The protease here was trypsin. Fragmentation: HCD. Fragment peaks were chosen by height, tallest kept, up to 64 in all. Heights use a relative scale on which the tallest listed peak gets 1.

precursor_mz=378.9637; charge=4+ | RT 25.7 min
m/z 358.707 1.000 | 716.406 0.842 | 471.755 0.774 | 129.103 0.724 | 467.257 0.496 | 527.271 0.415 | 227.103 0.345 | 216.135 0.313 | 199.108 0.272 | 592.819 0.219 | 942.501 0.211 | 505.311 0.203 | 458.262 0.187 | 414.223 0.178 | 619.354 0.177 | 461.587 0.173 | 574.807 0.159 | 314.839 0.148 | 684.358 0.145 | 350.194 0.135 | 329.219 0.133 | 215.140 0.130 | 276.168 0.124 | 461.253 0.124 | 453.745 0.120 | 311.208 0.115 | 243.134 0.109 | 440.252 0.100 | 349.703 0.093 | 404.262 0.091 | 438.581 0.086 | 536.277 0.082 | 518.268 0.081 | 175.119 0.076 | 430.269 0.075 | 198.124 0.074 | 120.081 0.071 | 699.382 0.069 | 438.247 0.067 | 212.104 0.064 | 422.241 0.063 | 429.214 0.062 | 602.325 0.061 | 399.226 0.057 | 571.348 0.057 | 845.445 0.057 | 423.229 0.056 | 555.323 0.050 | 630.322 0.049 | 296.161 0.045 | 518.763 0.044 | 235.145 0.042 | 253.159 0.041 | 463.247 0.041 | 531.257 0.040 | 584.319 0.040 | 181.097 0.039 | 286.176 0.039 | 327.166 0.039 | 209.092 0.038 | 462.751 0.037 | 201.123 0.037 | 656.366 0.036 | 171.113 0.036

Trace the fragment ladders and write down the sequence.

The precursor is at m/z 378.9637, its charge is 4+, and its neutral mass is 1511.826 Da.

y ions read from the C-terminal end; the starting point is water plus a proton (19.018):
y1 175.119: +156.101 = R
y2 276.168: +101.049 = T
y3 404.262: +128.094 = K
y4 505.311: +101.049 = T
y5 619.354: +114.043 = N
y6 716.406: +97.052 = P
y7 845.445: +129.039 = E
y8 942.501: +97.056 = P
Last y ion to MH+: 570.33 = a gap, not read here

b ions: N-terminus first, starting mass one proton (1.007):
b2 201.123: +200.116 = a gap (could be L/I + S, or T + V, in either order)
b3 329.219: +128.096 = K
b5 571.348: +242.129 = a gap (could be E + L/I, or K + N, in either order)

What the steps support is <200.116>K<242.129>PEPNTKTR; they leave the rest open.

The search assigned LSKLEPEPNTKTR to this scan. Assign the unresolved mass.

LS weighs 200.116, for the gap of 200.116.
LE weighs 242.127, for the gap of 242.129.
The whole peptide comes to 1511.831 Da, against 1511.826 measured.

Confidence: confident
Annotated peaks: 175.12 (y1), 276.17 (y2), 404.26 (y3), 505.31 (y4), 253.16 (y4(2+)), 619.35 (y5), 716.41 (y6), 358.71 (y6(2+)), 845.45 (y7), 423.23 (y7(2+)), 942.50 (y8), 471.76 (y8(2+)), 314.84 (y8(3+)), 536.28 (y9(2+)), 592.82 (y10(2+)), 438.25 (y11(3+)), 467.26 (y12(3+)), 201.12 (b2), 329.22 (b3), 571.35 (b5), 286.18 (b5(2+)), 399.23 (b7(2+)), 602.33 (y5-17), 699.38 (y6-17), 349.70 (y6-18(2+)), 350.19 (y6-17(2+)), 414.22 (y7-18(2+)), 462.75 (y8-18(2+)), 463.25 (y8-17(2+)), 527.27 (y9-18(2+)), 311.21 (b3-18), 198.12 (internal SK-18), 199.11 (internal EP-28), 209.09 (internal EP-18), 212.10 (internal PN), 215.14 (internal LE-28), 216.14 (internal SK), 227.10 (internal EP), 243.13 (internal LE), 458.26 (internal SKLE), 438.58 (y11(3+) 13C)